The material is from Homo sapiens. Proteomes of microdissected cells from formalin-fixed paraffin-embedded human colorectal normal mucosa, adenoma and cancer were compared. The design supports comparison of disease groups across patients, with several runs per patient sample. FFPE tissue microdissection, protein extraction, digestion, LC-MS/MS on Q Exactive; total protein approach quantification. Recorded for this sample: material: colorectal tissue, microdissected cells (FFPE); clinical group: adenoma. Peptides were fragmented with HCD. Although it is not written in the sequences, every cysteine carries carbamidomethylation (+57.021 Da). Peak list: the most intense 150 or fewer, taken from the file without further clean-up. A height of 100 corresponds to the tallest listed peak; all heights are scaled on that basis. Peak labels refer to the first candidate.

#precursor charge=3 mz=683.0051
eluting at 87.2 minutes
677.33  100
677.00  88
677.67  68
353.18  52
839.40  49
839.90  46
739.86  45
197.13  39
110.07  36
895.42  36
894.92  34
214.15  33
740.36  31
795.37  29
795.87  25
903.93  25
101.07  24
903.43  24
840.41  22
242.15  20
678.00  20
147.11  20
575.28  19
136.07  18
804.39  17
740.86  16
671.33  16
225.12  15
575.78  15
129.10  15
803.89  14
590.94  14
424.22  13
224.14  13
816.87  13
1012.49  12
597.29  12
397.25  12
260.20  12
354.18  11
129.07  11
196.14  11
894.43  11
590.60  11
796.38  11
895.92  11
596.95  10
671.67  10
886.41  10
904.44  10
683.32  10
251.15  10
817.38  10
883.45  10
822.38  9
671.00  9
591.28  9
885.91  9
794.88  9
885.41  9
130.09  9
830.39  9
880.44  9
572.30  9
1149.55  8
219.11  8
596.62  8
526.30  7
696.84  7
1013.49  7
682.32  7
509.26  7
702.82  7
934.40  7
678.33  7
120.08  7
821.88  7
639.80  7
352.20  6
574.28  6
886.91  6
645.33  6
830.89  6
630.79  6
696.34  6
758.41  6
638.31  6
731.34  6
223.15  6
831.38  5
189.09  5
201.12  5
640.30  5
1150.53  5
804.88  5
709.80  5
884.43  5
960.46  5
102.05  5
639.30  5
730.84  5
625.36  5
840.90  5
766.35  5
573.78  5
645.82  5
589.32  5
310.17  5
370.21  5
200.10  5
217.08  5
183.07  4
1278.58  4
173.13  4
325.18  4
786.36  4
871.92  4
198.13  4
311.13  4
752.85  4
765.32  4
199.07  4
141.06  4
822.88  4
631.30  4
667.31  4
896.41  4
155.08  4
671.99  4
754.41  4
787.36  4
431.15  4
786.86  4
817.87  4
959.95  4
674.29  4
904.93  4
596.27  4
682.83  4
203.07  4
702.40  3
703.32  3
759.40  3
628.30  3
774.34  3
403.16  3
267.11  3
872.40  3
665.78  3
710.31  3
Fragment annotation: 147.11 [y1 +K] | 260.20 [y2 +L] | 397.25 [y3 +H] | 526.30 [y4 +E] | 625.36 [y5 +V] | 754.41 [y6 +E] | 883.45 [y7 +E] | 1012.49 [y8 +E] | 1149.55 [y9 +H] | 575.28 [y9^2] | 639.80 [y10^2 +E] | 696.34 [y11^2 +L] | 739.86 [y12^2 +S] | 803.89 [y13^2 +Q] | 839.40 [y14^2 +A] | 903.43 [y15^2 +Q] | 242.15 [b2 +QL] | 370.21 [b3 +Q] | 129.10 [y1-H2O] | 130.09 [y1-NH3] | 630.79 [y10-H2O^2] | 731.34 [y12-NH3^2] | 794.88 [y13-H2O^2] | 795.37 [y13-NH3^2] | 894.43 [y15-H2O^2] | 894.92 [y15-NH3^2] | 224.14 [b2-H2O] | 225.12 [b2-NH3] | 352.20 [b3-H2O] | 353.18 [b3-NH3] | 424.22 [b4-NH3] | 880.44 [b8-H2O] | 509.26 [b9-H2O^2] | 573.78 [b10-H2O^2] | 702.82 [b12-H2O^2] | 752.85 [b13-NH3^2] | 816.87 [b14-H2O^2] | 885.41 [b15-H2O^2] | 101.07 [a1] | 214.15 [a2] | 677.00 [prec-H2O^3] | 173.13 [int. SL-CO] | 200.10 [int. QA] | 201.12 [int. SL] | 223.15 [int. HL-CO] | 251.15 [int. HL] | 267.11 [int. EH] | 102.05 [Imm-E] | 110.07 [Imm-H] | 354.18 [b3-NH3 isotope] | 574.28 [b10-H2O^2 isotope] | 575.78 [y9^2 isotope] | 640.30 [y10^2 isotope] | 677.33 [prec-H2O^3 isotope] | 677.67 [prec-H2O^3 2nd isotope] | 678.00 [prec-H2O^3 3rd isotope] | 696.84 [y11^2 isotope] | 703.32 [b12-H2O^2 isotope] | 740.36 [y12^2 isotope] | 740.86 [y12^2 2nd isotope] | 795.87 [y13-NH3^2 isotope] | 796.38 [y13-NH3^2 2nd isotope] | 804.39 [y13^2 isotope] | 817.38 [b14-H2O^2 isotope] | 817.87 [b14-H2O^2 2nd isotope] | 839.90 [y14^2 isotope] | 840.41 [y14^2 2nd isotope] | 840.90 [y14^2 3rd isotope] | 885.91 [b15-H2O^2 isotope] | 886.41 [b15-H2O^2 2nd isotope] | 886.91 [b15-H2O^2 3rd isotope] | 895.42 [y15-NH3^2 isotope] | 895.92 [y15-NH3^2 2nd isotope] | 903.93 [y15^2 isotope] | 904.44 [y15^2 2nd isotope] | 1013.49 [y8 isotope]
Proposed sequence: QLQAQSLEHEEEVEHLK
Probability correct: 0.99
PTMs: none | Organism: Homo sapiens | Residues the ladder does not order: Q1-L2